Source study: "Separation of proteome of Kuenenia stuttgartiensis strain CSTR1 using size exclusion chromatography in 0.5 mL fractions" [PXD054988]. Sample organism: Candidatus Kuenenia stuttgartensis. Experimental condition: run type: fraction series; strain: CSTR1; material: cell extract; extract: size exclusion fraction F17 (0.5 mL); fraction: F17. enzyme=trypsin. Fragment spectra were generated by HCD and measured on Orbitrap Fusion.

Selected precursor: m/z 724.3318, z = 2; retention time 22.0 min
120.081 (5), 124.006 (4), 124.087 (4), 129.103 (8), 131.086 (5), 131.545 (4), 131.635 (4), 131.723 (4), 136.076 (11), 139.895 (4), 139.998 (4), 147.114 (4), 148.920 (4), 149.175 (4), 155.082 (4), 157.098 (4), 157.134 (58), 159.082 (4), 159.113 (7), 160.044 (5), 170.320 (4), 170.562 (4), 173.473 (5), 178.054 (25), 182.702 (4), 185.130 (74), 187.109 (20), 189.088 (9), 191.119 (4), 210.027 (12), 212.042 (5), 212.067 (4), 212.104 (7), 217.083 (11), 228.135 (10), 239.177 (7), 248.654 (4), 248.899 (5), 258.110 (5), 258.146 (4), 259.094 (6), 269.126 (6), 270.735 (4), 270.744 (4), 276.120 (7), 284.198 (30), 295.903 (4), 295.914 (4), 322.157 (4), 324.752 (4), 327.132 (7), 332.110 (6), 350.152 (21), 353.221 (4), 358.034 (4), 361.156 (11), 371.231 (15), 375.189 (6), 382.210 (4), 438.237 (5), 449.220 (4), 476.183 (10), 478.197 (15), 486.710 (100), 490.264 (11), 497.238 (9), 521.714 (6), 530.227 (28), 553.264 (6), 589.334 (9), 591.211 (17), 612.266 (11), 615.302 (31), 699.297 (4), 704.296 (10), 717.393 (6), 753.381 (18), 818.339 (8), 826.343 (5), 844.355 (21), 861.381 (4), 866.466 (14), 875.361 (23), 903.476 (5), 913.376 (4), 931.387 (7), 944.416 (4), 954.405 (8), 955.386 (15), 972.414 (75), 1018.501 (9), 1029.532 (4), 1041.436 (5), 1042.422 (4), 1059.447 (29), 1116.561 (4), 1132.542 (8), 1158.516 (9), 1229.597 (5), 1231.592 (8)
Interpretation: SEDSYISIDYQK (prob. 0.90)
Modified residues: none; Theoretical neutral mass: 1446.6515 Da; Error: -1.7 ppm; Cleavages seen: 8 of 11; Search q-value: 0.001; Taxon: Kuenenia stuttgartiensis; Cleavage: one end was not made by the enzyme
Peaks accounted for: [(129.103, "y1-H2O"), (136.076, "immonium Y"), (147.114, "y1"), (189.088, "a2"), (217.083, "b2"), (258.146, "y2-NH3"), (332.110, "b3"), (438.237, "y3"), (553.264, "y4"), (753.381, "y6"), (866.466, "y7"), (1029.532, "y8"), (1116.561, "y9"), (1231.592, "y10")]